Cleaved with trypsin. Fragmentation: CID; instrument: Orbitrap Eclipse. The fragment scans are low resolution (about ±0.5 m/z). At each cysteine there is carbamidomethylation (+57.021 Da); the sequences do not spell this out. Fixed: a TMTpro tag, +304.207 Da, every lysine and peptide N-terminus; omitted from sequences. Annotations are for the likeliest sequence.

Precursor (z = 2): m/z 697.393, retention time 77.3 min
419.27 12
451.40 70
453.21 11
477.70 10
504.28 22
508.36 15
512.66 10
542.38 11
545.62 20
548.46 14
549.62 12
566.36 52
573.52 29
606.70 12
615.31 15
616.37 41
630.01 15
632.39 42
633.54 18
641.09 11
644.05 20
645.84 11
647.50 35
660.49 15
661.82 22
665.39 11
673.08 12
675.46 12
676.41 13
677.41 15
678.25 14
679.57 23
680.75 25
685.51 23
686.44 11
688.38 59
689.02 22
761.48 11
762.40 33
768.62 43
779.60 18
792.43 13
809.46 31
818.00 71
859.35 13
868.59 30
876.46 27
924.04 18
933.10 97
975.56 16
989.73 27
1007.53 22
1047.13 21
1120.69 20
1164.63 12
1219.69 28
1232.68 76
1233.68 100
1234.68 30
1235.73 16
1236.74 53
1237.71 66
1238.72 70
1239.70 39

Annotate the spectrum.
y5: 632.39
y6 +E: 761.48
y8 +TL: 975.56
b1 +N: 419.27
b4 +TLE: 762.40
b5 +N: 876.46
b6 +M: 1007.53
b7 +L: 1120.69
b8 +V: 1219.69
b3-NH3: 616.37
b3-H2O or y5-NH3: 615.31
p-H2O²⁺: 688.38

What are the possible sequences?
- NTLENMLVR (almost certain)